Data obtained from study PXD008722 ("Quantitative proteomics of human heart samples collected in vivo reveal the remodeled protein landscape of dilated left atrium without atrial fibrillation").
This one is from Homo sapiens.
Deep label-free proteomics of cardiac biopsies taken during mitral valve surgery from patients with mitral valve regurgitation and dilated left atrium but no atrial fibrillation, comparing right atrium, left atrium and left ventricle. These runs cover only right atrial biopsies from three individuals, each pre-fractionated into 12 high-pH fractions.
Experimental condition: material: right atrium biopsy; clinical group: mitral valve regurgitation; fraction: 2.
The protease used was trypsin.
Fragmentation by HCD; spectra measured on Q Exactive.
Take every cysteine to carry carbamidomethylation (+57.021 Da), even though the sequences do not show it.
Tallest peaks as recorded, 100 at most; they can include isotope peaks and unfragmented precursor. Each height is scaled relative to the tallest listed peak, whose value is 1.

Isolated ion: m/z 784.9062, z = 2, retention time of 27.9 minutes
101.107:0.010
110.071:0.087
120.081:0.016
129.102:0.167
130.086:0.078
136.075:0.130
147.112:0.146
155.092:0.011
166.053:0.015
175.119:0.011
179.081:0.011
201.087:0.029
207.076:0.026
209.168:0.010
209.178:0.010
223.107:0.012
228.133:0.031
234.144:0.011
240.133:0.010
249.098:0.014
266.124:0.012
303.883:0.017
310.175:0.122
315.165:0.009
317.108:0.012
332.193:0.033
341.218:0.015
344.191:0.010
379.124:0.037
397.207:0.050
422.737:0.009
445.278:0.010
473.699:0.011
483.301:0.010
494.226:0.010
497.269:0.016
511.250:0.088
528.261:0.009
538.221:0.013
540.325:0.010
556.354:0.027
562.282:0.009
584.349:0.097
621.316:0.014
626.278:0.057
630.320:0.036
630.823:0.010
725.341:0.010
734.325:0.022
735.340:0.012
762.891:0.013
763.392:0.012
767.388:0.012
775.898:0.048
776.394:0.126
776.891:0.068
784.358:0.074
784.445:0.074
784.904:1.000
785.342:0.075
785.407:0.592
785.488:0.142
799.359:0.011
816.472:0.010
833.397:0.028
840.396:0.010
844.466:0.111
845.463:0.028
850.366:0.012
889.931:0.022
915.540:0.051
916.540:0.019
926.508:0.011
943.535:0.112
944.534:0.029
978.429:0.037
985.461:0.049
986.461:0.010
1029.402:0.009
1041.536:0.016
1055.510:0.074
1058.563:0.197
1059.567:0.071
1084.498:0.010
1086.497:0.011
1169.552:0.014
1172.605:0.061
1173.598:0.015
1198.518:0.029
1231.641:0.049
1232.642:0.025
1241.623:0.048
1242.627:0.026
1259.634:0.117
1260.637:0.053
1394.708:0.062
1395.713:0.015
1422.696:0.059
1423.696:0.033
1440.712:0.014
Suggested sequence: RLVNTPYVDNSYK
Chance of being right: 99%
PTMs: none
Formula: C70H109N19O22
Mass error: -1.0 ppm
Explained intensity: 77%
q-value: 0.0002
Taxon: Homo sapiens
Observed mass: 1567.798 Da
What each peak is:
147.112,y1
310.175,y2
397.207,y3
511.250,y4
626.278,y5
725.341,y6
985.461,y8
483.301,b4
584.349,b5
844.466,b7
422.737,b7^2
943.535,b8
1058.563,b9
1172.605,b10
1259.634,b11
630.320,b11^2
1422.696,b12
129.102,y1-H2O
130.086,y1-NH3
494.226,y4-NH3
926.508,b8-NH3
1041.536,b9-NH3
1241.623,b11-H2O
621.316,b11-H2O^2
556.354,a5
816.472,a7
915.540,a8
1231.641,a11
1394.708,a12
775.898,precursor-H2O^2
776.394,precursor-NH3^2
784.904,precursor^2
315.165,VNT internal
317.108,DNS internal
101.107,immonium K
136.075,immonium Y
630.823,b11^2 iso1
776.891,precursor-NH3^2 iso1
785.407,precursor^2 iso1
845.463,b7 iso1
916.540,a8 iso1
944.534,b8 iso1
986.461,y8 iso1
1059.567,b9 iso1
1232.642,a11 iso1
1242.627,b11-H2O iso1
1260.637,b11 iso1
1395.713,a12 iso1
1423.696,b12 iso1